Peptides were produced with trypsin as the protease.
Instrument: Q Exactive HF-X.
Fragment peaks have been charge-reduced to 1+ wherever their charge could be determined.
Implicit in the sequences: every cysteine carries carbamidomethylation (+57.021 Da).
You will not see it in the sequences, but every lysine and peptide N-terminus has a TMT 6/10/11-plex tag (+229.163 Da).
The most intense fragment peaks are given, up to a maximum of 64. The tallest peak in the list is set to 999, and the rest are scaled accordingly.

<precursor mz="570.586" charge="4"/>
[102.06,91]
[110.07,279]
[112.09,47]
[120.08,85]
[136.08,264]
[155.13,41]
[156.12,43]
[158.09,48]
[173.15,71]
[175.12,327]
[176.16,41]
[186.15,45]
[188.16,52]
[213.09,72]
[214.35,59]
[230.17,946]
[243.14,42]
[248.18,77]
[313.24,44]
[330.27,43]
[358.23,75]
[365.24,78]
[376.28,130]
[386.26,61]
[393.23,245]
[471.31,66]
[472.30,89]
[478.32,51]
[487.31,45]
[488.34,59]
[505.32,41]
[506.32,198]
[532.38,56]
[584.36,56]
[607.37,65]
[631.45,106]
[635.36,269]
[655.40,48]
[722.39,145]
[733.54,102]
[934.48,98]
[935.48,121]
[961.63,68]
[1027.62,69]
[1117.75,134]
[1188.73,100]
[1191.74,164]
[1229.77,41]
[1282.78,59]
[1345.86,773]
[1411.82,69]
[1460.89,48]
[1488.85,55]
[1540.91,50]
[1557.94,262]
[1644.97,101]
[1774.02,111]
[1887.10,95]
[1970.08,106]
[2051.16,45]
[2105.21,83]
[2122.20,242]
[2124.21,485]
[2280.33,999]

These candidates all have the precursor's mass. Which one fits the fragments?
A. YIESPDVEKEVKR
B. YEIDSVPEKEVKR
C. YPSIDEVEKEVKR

Option A.

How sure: confident
Fragment matches: 102.06 is imm(E), 112.09 is imm(R-NH3), 136.08 is imm(Y), 158.09 is y1-NH3, 175.12 is y1, 213.09 is internal PD, 230.17 is tag ion, 243.14 is internal IE, 365.24 is a1, 393.23 is b1, 478.32 is a2, 487.31 is internal EK, 506.32 is b2, 532.38 is y2, 607.37 is a3, 631.45 is y3, 635.36 is b3, 722.39 is b4, 934.48 is b6, 1117.75 is y5, 1229.77 is y6-NH3, 1345.86 is y7, 1460.89 is y8, 1540.91 is y9-NH3, 1557.94 is y9, 1644.97 is y10, 1774.02 is y11, 1887.10 is y12, 2105.21 is b12